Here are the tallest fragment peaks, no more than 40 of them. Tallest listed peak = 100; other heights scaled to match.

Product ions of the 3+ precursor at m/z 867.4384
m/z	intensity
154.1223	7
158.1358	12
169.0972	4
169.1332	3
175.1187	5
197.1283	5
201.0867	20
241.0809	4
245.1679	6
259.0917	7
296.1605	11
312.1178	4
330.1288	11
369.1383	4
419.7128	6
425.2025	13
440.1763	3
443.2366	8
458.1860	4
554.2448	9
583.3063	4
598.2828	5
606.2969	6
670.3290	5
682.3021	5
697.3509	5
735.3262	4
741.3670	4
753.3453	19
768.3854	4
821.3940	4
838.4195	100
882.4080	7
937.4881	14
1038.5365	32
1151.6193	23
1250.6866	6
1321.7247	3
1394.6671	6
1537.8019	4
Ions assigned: y1+ +R = 175.1187 | y5+ = 670.3290 | y6+ +A = 741.3670 | y7+ +P = 838.4195 | y7++ = 419.7128 | y8+ +V = 937.4881 | y9+ +T = 1038.5365 | y10+ +I = 1151.6193 | y11+ +V = 1250.6866 | y12+ +A = 1321.7247 | y14+ +TD = 1537.8019 | b3+ +[-17.0265]-QIA = 296.1605 | b4+ +E = 425.2025 | b5+ +E = 554.2448 | b6+ +Q = 682.3021 | b7+ +A = 753.3453 | y7-NH3+ = 821.3940 | b7-H2O+ = 735.3262 | a2+ = 197.1283 | int(PA) = 169.0972 | int(AE) = 201.0867 | int(EE-H2O) = 241.0809 | int(EE) = 259.0917 | int(AEE-H2O) = 312.1178 | int(AEE) = 330.1288 | int(AEEQ) = 458.1860 | int(PVTDAV) = 583.3063
Ranked matches:
- [-17.0265]-QIAEEQAGGPVTDAVITVPAYFGQR - 99%
Mods: cyclisation to pyroglutamate on the N-terminus
Error: +0.6 ppm
Intensity explained: 81%
Bonds covered: 15 of 24
Measured neutral mass: 2599.293 Da
Order not shown by the fragments: Q1-A3, G8-V11, T12-D13, Y21-Q24

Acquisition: Source species: Chlamydomonas reinhardtii. Recorded for this sample: material: cells; extract: N-terminal peptides enriched by strong cation exchange; mix: wild type (light label) and metacaspase mutant (heavy label). Digestion protease: trypsin. Run on Q Exactive HF, fragmented with HCD.